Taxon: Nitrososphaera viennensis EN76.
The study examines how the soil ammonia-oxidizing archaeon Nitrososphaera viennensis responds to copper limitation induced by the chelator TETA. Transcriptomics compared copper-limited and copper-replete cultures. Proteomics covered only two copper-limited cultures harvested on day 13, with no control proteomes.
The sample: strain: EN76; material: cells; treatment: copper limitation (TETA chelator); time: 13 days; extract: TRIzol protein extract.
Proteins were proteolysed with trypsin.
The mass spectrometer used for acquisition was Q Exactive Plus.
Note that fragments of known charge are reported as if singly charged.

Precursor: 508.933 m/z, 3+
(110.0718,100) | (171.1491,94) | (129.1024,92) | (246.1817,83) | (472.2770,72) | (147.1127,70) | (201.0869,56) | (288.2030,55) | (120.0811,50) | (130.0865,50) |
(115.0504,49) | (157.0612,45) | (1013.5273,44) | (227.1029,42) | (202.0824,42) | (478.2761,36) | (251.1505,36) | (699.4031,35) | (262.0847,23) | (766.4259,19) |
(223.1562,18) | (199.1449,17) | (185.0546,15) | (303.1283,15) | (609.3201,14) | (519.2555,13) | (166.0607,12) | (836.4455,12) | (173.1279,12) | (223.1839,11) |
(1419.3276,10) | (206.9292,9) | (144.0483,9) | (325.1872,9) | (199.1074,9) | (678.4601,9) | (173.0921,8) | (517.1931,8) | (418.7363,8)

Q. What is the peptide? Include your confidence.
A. SNTC[Carbamidomethyl]ILHNLPEVK
Posterior probability: 0.99

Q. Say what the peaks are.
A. 147.1127 is y1 | 246.1817 is y2 | 472.2770 is y4 | 699.4031 is y6 | 418.7363 is y7²⁺ | 202.0824 is b2 | 303.1283 is b3 | 129.1024 is y1-H2O | 130.0865 is y1-NH3 | 185.0546 is b2-NH3 | 325.1872 is NLP internal | 478.2761 is ILHN internal | 110.0718 is immonium H

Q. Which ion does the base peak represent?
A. The peak at m/z 110.0718 is assigned to immonium H, which represents the immonium ion of histidine.

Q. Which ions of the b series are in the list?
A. b2 and b3.

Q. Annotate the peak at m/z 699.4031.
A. Ion y6 is the peak at m/z 699.4031: the last 6 residues (NLPEVK), charge 1+.

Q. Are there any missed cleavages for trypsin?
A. Missed sites: 0.